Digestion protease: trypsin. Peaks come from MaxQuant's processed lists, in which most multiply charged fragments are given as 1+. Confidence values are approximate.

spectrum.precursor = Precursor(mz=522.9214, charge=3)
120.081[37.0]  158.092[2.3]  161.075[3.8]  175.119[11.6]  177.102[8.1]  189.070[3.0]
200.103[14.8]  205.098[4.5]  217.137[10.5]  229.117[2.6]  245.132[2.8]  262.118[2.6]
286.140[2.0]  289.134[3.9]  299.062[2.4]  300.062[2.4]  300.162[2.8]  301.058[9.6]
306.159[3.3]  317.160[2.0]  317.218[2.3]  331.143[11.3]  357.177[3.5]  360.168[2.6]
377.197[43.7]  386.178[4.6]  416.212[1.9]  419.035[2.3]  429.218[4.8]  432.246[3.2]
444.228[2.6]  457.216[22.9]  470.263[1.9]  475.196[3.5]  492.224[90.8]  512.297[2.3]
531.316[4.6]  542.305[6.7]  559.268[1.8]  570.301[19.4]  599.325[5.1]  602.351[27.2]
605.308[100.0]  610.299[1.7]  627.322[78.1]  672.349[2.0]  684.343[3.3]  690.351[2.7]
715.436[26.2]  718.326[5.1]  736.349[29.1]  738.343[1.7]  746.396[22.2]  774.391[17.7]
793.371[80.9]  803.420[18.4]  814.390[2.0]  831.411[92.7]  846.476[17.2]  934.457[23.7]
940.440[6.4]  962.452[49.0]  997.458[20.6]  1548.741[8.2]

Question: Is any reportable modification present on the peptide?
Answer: No.

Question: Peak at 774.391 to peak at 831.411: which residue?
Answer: The difference is 57.020, which corresponds to glycine (G), residue mass 57.021.

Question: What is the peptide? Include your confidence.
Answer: {"DRNALGFGMIDAMR": 0.99}

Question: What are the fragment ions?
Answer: 120.081 [imm. F]; 158.092 [y1-NH3]; 161.075 [internal GM-CO]; 175.119 [y1]; 177.102 [internal GF-CO]; 189.070 [internal GM]; 205.098 [internal GF]; 217.137 [internal MI-CO]; 229.117 [internal ID]; 245.132 [internal MI]; 262.118 [internal GFG]; 289.134 [y2-NH3]; 306.159 [y2]; 360.168 [y3-NH3]; 377.197 [y3]; 386.178 [b3]; 416.212 [b8^2]; 429.218 [a4]; 457.216 [b4]; 475.196 [y4-NH3]; 492.224 [y4]; 542.305 [a5]; 570.301 [b5]; 599.325 [a6]; 605.308 [y5]; 610.299 [b6-NH3]; 627.322 [b6]; 736.349 [y6]; 746.396 [a7]; 774.391 [b7]; 793.371 [y7]; 803.420 [a8]; 814.390 [b8-NH3]; 831.411 [b8]; 934.457 [a9]; 940.440 [y8]; 962.452 [b9]; 997.458 [y9]